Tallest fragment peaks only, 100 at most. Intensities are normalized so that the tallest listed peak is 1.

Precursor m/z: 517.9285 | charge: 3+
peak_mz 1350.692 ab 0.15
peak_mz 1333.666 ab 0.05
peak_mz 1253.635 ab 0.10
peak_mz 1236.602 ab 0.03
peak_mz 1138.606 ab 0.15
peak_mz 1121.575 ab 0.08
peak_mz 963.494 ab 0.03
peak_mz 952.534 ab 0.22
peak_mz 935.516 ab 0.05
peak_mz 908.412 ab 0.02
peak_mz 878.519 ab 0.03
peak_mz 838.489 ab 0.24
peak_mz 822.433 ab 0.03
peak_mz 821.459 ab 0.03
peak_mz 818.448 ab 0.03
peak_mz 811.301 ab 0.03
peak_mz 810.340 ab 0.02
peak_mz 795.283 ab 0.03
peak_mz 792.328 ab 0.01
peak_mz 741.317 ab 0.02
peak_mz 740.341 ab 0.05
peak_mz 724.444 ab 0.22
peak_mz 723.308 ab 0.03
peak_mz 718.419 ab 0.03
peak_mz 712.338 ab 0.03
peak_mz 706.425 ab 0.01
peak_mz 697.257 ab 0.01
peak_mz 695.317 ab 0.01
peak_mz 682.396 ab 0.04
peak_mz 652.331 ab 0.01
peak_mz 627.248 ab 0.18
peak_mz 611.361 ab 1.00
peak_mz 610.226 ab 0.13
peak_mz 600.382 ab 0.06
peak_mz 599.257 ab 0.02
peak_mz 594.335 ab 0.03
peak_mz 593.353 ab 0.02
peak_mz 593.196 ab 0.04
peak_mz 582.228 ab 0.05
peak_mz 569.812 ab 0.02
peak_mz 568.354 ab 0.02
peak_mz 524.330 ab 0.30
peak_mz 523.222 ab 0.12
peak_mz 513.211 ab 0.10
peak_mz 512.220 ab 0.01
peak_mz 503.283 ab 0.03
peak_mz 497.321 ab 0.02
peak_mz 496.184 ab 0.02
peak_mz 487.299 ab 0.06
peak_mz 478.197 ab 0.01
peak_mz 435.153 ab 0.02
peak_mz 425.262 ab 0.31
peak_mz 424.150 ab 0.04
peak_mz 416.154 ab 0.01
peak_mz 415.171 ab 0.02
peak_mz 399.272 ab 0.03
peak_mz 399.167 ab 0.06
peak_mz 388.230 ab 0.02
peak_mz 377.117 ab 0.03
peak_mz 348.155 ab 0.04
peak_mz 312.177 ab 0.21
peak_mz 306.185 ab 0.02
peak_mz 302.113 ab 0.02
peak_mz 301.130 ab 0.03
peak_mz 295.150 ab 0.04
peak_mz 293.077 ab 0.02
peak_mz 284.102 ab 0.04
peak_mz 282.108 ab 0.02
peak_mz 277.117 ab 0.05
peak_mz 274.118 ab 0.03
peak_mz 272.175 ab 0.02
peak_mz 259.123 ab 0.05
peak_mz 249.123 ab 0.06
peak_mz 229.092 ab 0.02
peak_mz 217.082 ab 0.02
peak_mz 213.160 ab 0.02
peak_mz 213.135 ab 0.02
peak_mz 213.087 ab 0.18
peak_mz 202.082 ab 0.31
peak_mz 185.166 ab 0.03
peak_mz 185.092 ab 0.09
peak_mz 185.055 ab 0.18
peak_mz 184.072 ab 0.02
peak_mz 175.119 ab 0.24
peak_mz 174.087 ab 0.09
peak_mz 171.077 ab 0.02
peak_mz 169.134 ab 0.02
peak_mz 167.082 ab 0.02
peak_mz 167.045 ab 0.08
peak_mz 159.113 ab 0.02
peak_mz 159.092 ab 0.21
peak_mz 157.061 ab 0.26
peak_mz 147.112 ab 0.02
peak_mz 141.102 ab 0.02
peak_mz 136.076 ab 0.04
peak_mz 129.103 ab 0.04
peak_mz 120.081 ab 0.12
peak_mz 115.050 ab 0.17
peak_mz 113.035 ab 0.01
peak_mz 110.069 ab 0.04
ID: SNPDWNNLSVIHR (confidence 99%)
Share of listed intensity explained: 69%; Bond coverage: 11 of 12; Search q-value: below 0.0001; Source protein: beta-galactosidase (SMACR_06980, A0A8S8ZLJ7); Organism: Sordaria macrospora; Measured neutral mass: 1550.764 Da; Cleavage: one end was not made by the enzyme; Residues the ladder does not order: S1-N2
What each peak is: Imm-H = 110.07 | Imm-W = 159.09 | a2 = 174.09 | y1 = 175.12 | b2-H2O = 184.07 | b2-NH3 = 185.06 | int(PD-CO) = 185.09 | int(VI-CO) = 185.17 | b2 = 202.08 | int(PD) = 213.09 | y3^2+ = 213.14 | int(VI) = 213.16 | int(NN) = 229.09 | int(DW-CO) = 274.12 | b3-NH3 = 282.11 | y2-NH3 = 295.15 | int(WN) = 301.13 | int(DW) = 302.11 | y5^2+ = 306.19 | y2 = 312.18 | int(PDW) = 399.17 | int(WNN) = 415.17 | int(DWN) = 416.15 | y3 = 425.26 | int(NPDW) = 513.21 | y4 = 524.33 | y9^2+ = 569.81 | b5-H2O = 582.23 | y5-H2O = 593.35 | y5-NH3 = 594.34 | y5 = 611.36 | int(PDWNN) = 627.25 | b6-NH3 = 697.26 | y6 = 724.44 | b7-NH3 = 811.30 | y7-NH3 = 821.46 | y7 = 838.49 | y8 = 952.53 | y9-NH3 = 1121.58 | y9 = 1138.61 | y10-NH3 = 1236.60 | y10 = 1253.64 | y11-NH3 = 1333.67 | y11 = 1350.69

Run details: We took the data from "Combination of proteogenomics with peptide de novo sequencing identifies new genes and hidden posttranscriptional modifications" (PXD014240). Biological source: Sordaria macrospora. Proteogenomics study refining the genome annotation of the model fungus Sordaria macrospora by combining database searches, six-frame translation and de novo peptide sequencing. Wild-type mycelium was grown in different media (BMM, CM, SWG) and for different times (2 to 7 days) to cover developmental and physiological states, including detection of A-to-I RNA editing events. Conditions of this sample: strain: R19027 (wild type); genotype: wild type; genome: PRJNA391581; material: mycelium; time: 7 days; medium: BMM liquid medium; method: trypsin digestion, pH 8. The protein sample was treated with trypsin for digestion.